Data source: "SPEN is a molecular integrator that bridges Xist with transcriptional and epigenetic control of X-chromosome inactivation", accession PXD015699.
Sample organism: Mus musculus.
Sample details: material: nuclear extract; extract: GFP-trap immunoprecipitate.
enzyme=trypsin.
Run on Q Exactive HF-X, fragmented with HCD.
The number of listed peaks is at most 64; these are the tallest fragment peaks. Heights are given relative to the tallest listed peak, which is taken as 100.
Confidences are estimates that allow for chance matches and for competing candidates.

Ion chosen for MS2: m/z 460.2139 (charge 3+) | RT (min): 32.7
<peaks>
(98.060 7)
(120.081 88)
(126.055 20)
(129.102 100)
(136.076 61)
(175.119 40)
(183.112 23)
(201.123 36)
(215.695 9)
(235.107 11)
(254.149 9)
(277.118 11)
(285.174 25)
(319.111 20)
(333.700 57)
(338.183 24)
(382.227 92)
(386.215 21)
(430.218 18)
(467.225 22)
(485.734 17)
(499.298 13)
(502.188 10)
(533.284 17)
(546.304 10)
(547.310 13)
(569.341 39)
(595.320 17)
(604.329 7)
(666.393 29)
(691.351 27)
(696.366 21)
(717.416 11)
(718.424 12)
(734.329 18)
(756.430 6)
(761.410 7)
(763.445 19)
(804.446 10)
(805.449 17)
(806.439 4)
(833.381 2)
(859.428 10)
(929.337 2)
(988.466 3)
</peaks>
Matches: {"QDFEYTKEYR": "almost certain"}
PTMs: none | Elemental formula: C62H87N15O21 | Intensity explained: 32% | Cleavages seen: 7 of 9 | From protein: MORC family CW-type zinc finger protein 4 (Morc4, Q8BMD7) | Location: 377-386 | Precursor neutral mass: 1377.620 Da | Order not fixed by the main ion series: Q1-F3
Fragment matches: 120.081 immonium F | 136.076 immonium Y | 175.119 y1 | 338.183 y2 | 430.218 y6^2 | 467.225 y3 | 485.734 y7-H2O^2 | 502.188 b4-H2O | 595.320 y4 | 696.366 y5 | 859.428 y6 | 988.466 y7